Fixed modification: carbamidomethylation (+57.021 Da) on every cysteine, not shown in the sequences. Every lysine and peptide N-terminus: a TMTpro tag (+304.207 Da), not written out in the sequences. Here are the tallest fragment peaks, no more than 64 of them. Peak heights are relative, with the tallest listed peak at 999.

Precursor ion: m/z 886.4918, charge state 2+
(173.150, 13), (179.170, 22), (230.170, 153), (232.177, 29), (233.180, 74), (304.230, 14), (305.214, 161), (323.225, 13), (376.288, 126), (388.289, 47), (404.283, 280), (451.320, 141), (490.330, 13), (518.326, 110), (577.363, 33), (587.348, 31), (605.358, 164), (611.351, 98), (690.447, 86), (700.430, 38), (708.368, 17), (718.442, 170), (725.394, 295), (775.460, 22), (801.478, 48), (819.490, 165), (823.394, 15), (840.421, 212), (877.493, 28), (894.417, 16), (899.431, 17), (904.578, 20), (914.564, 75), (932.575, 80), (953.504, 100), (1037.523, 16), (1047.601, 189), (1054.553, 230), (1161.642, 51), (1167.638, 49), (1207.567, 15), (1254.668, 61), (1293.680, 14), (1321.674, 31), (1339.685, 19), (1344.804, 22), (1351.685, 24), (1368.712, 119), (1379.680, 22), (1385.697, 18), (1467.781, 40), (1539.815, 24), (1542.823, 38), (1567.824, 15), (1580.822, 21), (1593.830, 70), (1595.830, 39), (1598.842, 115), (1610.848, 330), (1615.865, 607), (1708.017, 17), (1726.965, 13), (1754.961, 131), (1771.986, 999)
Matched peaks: 451.320 y1 +K | 611.351 y2 +C | 725.394 y3 +N | 840.421 y4 +D | 953.504 y5 +I | 1054.553 y6 +T | 1167.638 y7 +I | 1254.668 y8 +S | 1368.712 y9 +N | 404.283 b1 +V | 518.326 b2 +N | 605.358 b3 +S | 718.442 b4 +I | 819.490 b5 +T | 932.575 b6 +I | 1047.601 b7 +D | 1161.642 b8 +N | 1321.674 b9 +C | 708.368 y3-NH3 | 823.394 y4-NH3 | 1037.523 y6-NH3 | 1351.685 y9-NH3 | 587.348 b3-H2O | 700.430 b4-H2O | 801.478 b5-H2O | 914.564 b6-H2O | 376.288 a1 | 490.330 a2 | 577.363 a3 | 690.447 a4 | 904.578 a6 | 1293.680 a9 | 877.493 prec-H2O^2+ | 1771.986 prec | 305.214 intact tag
Best match: VNSITIDNCK
Reliability: 0.90
Other possibilities: n/a
Calculated monoisotopic mass: 1770.9795 Da; Share of listed intensity explained: 68%; Bonds covered: 9 of 9; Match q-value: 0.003; Protein: Adenylyl cyclase-associated protein (CAP2, A0A9F5MYB6); Position in protein: 398-407; Organism: Python bivittatus; Neutral mass: 1770.969 Da

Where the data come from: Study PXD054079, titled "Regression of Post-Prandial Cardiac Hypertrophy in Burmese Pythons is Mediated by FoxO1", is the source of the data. Sample organism: Python bivittatus. Recorded for this sample: material: heart ventricle tissue; mixed: pooled feeding timepoints (TMT multiplex). Digestion of the proteins employed trypsin. Spectra from Q Exactive HF-X. The software merged each recognised isotope cluster into one peak at charge 1.